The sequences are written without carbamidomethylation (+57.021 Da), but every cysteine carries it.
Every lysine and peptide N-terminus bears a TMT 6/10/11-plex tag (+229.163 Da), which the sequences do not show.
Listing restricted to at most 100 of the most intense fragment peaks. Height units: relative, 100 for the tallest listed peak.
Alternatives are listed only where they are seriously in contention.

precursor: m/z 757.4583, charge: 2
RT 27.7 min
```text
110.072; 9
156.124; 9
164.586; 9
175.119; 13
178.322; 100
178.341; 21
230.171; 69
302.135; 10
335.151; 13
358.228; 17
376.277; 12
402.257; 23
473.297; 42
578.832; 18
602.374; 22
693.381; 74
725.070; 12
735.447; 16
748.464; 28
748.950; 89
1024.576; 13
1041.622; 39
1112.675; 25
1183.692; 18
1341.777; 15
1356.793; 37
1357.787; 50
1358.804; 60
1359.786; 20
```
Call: TAAPSVRPEK (confidence 0.99)
Mods: only the fixed ones
Molecular formula: C61[13C]8H118N16[15N]2O19
Monoisotopic mass: 1512.9030 Da
Error: -0.6 ppm
Bond coverage: 5 of 9
Protein match: Ribosome biogenesis protein BOP1 (BOP1, Q14137)
Position in protein: 10-19
Taxon: Homo sapiens
Precursor neutral mass: 1512.902 Da
Explained peaks: whole tag at 230.17, y1 at 376.28, b2 at 402.26, b3 at 473.30, y3 at 602.37, precursor-18^2+ at 748.46, precursor-17^2+ at 748.95, y7 at 1041.62, y8 at 1112.68, y9 at 1183.69

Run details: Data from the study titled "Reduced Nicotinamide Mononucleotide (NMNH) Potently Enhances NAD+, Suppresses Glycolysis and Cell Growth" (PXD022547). Taxon: Homo sapiens. The proteins underwent trypsin digestion. Fragmentation: HCD; instrument: Orbitrap Fusion Lumos.